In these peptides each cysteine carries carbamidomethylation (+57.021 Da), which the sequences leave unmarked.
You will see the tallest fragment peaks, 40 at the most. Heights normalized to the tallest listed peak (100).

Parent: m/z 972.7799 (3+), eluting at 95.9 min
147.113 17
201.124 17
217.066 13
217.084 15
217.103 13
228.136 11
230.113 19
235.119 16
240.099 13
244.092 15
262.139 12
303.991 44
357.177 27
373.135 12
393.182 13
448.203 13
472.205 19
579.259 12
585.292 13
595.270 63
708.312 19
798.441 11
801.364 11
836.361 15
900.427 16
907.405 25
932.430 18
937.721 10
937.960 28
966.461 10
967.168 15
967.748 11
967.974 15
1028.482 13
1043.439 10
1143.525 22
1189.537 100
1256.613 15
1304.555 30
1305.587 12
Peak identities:
147.113  y1
262.139  y2
393.182  y3
579.259  y4
708.312  y5
836.361  y6
907.405  y7
1189.537  y10
595.270  y10^2
1304.555  y11
228.136  b2
357.177  b3
585.292  b5
801.364  b7
900.427  b8
1028.482  b9
1143.525  b10
1256.613  b11
217.084  int SE
244.092  int NE
373.135  int EQD
472.205  int NELD
Top hit: LNELDSEVQDIVEQDPGQAQEWMDK
Confidence in the match: high
Chemical formula: C123H190N32O48S | Precursor error: +1.6 ppm | Bonds covered: 17 of 24 | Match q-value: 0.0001 | Precursor neutral mass: 2915.318 Da | Residues whose order the peaks leave open: L1-N2, L4-D5, S6-E7, V12-Q14, P16-Q18

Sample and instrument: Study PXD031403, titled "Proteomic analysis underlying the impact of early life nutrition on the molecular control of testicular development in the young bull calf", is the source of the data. Organism of origin: Bos taurus. Sample details: material: testes parenchyma. Enzymatic digestion was performed using trypsin. These are HCD spectra acquired on Q Exactive.